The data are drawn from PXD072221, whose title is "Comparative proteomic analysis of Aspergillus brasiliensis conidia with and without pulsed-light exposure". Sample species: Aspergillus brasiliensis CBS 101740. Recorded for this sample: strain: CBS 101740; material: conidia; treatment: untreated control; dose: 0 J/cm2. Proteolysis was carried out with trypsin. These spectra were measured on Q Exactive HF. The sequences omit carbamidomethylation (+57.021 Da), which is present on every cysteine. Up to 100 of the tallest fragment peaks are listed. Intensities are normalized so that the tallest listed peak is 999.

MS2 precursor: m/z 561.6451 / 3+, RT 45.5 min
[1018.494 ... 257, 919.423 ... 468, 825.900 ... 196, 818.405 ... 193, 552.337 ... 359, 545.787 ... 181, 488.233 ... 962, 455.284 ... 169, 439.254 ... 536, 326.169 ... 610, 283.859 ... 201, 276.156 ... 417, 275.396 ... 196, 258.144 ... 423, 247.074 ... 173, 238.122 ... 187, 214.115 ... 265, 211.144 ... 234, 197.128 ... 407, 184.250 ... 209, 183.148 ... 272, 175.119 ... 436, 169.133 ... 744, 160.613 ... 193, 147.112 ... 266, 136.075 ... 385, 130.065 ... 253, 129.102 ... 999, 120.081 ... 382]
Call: IPVEILVTSKDPDEK (99%)
Modified residues: none | Formula: C75H127N17O26 | Calculated mass: 1681.9138 Da | Precursor mass error: -0.2 ppm | Explained intensity: 69% | Backbone bonds with an ion: 9 of 14 | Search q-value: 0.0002 | Protein: FACT complex subunit (ASPBRDRAFT_195684, A0A1L9UN96)
Peak labels:
129.102 → y(1)-18
147.112 → y(1)
169.133 → internal PV-28
183.148 → a(2)
197.128 → internal PV
211.144 → b(2)
258.144 → y(2)-18
276.156 → y(2)
326.169 → internal PVE
439.254 → b(4)
455.284 → internal VEIL
488.233 → y(4)
552.337 → b(5)
818.405 → y(7)
919.423 → y(8)
1018.494 → y(9)